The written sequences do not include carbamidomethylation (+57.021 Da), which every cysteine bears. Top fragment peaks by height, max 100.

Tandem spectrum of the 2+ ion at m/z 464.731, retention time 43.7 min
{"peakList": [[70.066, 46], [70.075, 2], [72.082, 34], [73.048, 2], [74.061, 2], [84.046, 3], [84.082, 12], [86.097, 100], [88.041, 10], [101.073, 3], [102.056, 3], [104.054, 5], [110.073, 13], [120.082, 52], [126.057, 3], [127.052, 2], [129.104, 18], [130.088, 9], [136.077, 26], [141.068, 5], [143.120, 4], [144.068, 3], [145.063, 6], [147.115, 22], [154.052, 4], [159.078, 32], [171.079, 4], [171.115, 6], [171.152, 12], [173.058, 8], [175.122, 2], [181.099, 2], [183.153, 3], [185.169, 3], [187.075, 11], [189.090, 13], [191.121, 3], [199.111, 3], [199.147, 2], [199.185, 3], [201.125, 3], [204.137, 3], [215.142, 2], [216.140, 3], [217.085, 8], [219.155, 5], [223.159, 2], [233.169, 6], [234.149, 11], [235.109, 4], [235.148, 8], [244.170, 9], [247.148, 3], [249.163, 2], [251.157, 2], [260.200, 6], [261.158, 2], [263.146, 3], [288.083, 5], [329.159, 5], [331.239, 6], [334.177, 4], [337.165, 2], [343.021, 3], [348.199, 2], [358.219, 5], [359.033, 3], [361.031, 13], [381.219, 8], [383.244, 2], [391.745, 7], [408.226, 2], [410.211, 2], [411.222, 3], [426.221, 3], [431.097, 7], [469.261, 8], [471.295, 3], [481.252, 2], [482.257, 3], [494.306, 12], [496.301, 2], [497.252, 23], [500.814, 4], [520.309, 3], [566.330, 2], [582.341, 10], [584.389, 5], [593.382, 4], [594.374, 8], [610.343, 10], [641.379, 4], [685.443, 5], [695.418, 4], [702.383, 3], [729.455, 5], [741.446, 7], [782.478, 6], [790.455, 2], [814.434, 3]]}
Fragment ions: y1+ +K 147.12; y2+ +S 234.15; y3+ +F 381.22; y4+ +I 494.31; y5+ +F 641.38; b2+ +DG 173.06; b3+ +D 288.08; y1-H2O+ 129.10; y1-NH3+ 130.09; y2-H2O+ 216.14; a1+ 88.04; a2+ 145.06; int(IFS) 348.20; imm K-NH3 84.08; imm L/I 86.10; imm F 120.08
Sequence: DGDFIFSK, fairly confident
Modified residues: none; Elemental formula: C43H61N9O14; Bond coverage: 6 of 7; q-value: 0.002; Protein: Prostaglandin F2 receptor negative regulator (PTGFRN, Q9P2B2); Taxon: Homo sapiens; Observed mass: 927.447 Da; Residues the ladder does not order: D1-G2

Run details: Species of origin: Homo sapiens. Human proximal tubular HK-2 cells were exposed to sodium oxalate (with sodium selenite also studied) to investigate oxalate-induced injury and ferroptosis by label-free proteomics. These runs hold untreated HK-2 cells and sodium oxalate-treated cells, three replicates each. Sample conditions: strain: HK-2; material: cells; treatment: sodium oxalate. Digest: trypsin. Data were collected with HCD fragmentation on Q Exactive.